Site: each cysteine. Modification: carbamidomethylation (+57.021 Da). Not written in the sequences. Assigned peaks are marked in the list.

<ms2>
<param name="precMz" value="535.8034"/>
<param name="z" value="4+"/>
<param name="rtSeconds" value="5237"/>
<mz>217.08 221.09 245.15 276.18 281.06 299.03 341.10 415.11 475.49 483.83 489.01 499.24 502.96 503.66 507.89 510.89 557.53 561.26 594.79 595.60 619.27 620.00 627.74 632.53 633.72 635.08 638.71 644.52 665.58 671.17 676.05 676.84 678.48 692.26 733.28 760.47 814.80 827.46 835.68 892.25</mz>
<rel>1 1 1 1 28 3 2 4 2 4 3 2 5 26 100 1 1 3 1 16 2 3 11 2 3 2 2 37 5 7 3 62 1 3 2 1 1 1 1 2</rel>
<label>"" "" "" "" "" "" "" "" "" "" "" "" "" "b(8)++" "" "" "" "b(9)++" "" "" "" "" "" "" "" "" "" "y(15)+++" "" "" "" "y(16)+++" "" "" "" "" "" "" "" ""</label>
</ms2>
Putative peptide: IPFIQHRLDLFDKLQKE (very high, 99%)
Mods: none; Calculated monoisotopic mass: 2139.1841 Da; Bond coverage: 4 of 16; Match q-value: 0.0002; Source protein: Threonine--tRNA ligase, cytoplasmic (ths1, P87144); Residues: 20-36

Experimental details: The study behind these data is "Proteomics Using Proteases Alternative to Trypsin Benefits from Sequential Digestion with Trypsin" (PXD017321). The material is from Schizosaccharomyces pombe OY26. Sample details: strain: oy26; material: whole cell lysate; extract: in-gel digest with GluC. Enzyme used for proteolysis: Glu-C. Recorded with CID fragmentation (instrument: LTQ Orbitrap Elite). Fragment masses are of low resolution, good to about 0.5 m/z.